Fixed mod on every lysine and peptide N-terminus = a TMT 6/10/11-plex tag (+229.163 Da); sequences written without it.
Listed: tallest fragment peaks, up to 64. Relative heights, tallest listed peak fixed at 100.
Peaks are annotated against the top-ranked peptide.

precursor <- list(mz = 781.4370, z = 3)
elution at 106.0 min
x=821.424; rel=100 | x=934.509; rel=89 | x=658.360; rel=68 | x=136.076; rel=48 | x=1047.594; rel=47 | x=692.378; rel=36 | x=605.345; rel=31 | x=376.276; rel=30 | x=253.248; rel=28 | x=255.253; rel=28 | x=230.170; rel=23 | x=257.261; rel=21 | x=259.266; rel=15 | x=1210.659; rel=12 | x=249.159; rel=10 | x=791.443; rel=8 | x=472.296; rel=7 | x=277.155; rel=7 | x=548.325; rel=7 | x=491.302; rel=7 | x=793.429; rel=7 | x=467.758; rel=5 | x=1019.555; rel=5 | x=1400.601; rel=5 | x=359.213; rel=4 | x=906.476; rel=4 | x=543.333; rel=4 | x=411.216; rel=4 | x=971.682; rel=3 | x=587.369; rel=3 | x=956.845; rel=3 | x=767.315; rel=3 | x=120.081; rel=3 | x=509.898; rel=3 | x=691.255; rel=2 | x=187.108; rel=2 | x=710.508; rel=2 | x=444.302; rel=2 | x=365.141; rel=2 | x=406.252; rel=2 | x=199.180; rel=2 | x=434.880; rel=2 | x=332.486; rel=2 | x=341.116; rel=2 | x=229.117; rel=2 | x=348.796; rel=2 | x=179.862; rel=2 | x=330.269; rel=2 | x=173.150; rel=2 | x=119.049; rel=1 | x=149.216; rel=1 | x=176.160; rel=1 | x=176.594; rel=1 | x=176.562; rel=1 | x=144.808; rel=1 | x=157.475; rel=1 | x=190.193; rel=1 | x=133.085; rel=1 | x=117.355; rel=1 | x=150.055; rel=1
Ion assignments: y1+ = 376.276; y2+ = 491.302; y3+ = 548.325; y4+ = 605.345; y5+ = 692.378; y6+ = 791.443; y7+ = 906.476; y8+ = 1019.555; b1+ = 359.213; b2+ = 472.296; b3+ = 543.333; b4+ = 658.360; b5+ = 821.424; b6+ = 934.509; b7+ = 1047.594; b8+ = 1210.659; a2+ = 444.302; a5+ = 793.429; VS internal = 187.108; ID internal = 229.117; YI-CO internal = 249.159; YI internal = 277.155; imm(Y) = 136.076; cleaved tag = 230.170
Possible sequences: {"ELADYIIYIIDVSGGDK": "99%"}
Modifications: only the fixed ones | Error: +2.9 ppm | Explained intensity: 78% | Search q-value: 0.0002 | Source protein: Urease accessory protein G (KIW84_072301, A0A9D4ZX84) | Organism: Pisum sativum

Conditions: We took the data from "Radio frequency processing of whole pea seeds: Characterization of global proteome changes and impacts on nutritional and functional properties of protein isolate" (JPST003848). Species: Lathyrus oleraceus subsp. oleraceus. Sample conditions: material: seed protein isolate. Proteins were subjected to digestion with trypsin. Which instrument? Q Exactive.